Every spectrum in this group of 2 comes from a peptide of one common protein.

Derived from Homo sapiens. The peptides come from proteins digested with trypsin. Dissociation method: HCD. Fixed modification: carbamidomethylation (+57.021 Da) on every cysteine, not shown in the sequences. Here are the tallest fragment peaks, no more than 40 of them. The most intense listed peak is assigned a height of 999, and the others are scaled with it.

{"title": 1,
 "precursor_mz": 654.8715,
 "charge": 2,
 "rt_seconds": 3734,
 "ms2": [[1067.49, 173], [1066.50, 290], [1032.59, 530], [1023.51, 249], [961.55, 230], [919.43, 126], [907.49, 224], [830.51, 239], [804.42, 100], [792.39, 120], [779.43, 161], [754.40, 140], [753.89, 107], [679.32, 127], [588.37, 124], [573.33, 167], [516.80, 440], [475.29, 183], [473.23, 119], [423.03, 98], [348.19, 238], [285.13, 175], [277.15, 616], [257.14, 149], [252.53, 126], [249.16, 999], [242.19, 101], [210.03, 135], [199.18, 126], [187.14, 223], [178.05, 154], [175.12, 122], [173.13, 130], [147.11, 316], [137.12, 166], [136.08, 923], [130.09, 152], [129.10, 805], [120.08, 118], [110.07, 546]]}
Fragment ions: 147.11: y1; 475.29: y4; 588.37: y5; 830.51: y7; 961.55: y8; 1032.59: y9; 516.80: y9++; 573.33: y10++; 277.15: b2; 348.19: b3; 129.10: y1-H2O; 130.09: y1-NH3; 242.19: y2-H2O; 249.16: a2; 136.08: Imm-Y
Candidate: YLAMNKLTNIK
ID confidence: confident

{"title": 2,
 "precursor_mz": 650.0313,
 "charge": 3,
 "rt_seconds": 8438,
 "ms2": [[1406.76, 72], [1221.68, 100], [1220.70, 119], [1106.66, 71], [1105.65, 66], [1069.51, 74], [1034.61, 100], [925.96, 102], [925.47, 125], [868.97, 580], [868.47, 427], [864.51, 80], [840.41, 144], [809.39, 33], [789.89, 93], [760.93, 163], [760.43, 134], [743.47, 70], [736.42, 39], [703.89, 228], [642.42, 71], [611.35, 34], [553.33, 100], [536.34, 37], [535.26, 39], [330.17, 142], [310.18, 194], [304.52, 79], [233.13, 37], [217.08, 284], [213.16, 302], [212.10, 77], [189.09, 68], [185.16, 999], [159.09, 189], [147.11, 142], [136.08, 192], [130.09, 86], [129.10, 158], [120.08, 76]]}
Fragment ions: 147.11: y1; 310.18: y2; 536.34: y4; 736.42: y6; 864.51: y7; 1034.61: y9; 1105.65: y10; 553.33: y10++; 1220.70: y11; 1406.76: y12; 703.89: y12++; 760.43: y13++; 868.47: y15++; 213.16: b2; 129.10: y1-H2O; 130.09: y1-NH3; 185.16: a2; 189.09: SE-CO internal; 217.08: SE internal; 330.17: SEL internal; 136.08: Imm-Y; 159.09: Imm-W; 868.97: y15++ isotope
Candidate: LVSELWDAGIKAELLYK
ID confidence: confident

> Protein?
Histidine--tRNA ligase, cytoplasmic (HARS1, P12081).

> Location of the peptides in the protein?
YLAMNKLTNIK (138-148), LVSELWDAGIKAELLYK (427-443).

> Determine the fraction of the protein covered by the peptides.
Residue count: 28 covered of 509 total (6%).